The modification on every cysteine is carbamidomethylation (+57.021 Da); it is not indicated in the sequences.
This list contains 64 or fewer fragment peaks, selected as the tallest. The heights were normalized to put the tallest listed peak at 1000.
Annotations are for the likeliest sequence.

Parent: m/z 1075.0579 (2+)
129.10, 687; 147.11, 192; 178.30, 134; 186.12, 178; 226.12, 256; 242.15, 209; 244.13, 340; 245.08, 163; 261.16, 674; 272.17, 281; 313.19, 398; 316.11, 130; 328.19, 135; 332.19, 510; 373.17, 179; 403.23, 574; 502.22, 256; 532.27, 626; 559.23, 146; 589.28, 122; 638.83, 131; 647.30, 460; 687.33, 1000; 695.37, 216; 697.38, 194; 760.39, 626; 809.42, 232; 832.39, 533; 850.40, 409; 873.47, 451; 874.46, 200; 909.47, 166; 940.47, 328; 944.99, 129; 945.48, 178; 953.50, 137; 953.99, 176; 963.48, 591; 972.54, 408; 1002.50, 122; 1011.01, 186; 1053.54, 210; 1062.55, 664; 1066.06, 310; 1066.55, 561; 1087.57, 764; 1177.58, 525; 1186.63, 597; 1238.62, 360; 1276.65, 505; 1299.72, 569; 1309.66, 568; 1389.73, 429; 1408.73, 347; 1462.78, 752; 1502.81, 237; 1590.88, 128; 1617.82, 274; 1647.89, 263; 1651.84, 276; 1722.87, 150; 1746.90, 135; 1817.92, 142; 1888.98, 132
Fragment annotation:
687.33 b6+
1087.57 y10+
1462.78 y13+
129.10 y1-H2O+
261.16 y2+
1062.55 b9+
532.27 y5+
760.39 y7+
1186.63 y11+
963.48 b8+
403.23 y4+
1299.72 y12+
1066.55 p-NH3++
832.39 b7-H2O+
1177.58 b10+
332.19 y3+
1276.65 b11+
647.30 y6+
873.47 y8+
1389.73 b12+
850.40 b7+
972.54 y9+
244.13 b2+
1066.06 p-H2O++
1647.89 y15+
502.22 b4+
226.12 b2-H2O+
1502.81 b13+
809.42 b14++
695.37 b12++
147.11 y1+
1011.01 y18++
373.17 b3+
186.12 internal GK
945.48 b8-H2O+
909.47 b16++
245.08 internal DE
1817.92 b16+
953.50 y17++
328.19 internal LVD
1746.90 b15+
638.83 b11++
316.11 internal EEG
944.99 b17++
1590.88 y14+
1002.50 y18-NH3++
Best hit: KDEEGKYLVDVILDEAANK
How sure: 99%
Elemental formula: C94H153N23O34 | Precursor mass error: +2.9 ppm | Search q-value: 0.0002 | Measured neutral mass: 2148.101 Da | Stretches of unproven order: none

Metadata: The proteins were cleaved with trypsin. Spectra were recorded on Orbitrap Fusion Lumos using HCD fragmentation.